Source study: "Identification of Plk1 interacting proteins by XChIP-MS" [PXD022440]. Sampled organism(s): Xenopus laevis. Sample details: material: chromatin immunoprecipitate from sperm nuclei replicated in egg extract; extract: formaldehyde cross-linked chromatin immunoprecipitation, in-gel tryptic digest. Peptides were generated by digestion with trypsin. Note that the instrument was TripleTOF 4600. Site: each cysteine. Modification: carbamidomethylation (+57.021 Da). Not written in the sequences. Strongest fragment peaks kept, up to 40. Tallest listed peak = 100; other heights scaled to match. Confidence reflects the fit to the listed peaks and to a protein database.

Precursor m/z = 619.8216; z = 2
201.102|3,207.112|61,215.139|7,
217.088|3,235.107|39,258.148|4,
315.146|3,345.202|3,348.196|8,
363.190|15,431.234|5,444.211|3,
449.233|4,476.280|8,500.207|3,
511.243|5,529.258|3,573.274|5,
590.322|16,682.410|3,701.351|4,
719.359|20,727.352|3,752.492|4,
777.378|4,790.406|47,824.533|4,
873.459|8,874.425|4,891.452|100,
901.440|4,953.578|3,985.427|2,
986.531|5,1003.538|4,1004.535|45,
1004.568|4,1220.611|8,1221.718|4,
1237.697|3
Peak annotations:
y(8) 891.452
a(2) 207.112
y(7) 790.406
y(9) 1004.535
b(2) 235.107
y(6) 719.359
y(5) 590.322
y(3) 363.190
b(3) 348.196
y(4) 476.280
b(4)-H2O 431.234
y(9)-H2O 986.531
b(4) 449.233
y(6)-H2O 701.351
y(8)-NH3 874.425
y(2)-H2O 258.148
internal ENLS 444.211
Best match: SFITAENLSEK (secure)
Molecular formula: C54H87N13O20 | Calculated monoisotopic mass: 1237.6190 Da | Explained intensity: 81% | Protein: Small ribosomal subunit protein mS26 (mrps26.L, Q6NTU1) | Residues: 165-175 | Residues the ladder does not order: S1-F2, S9-K11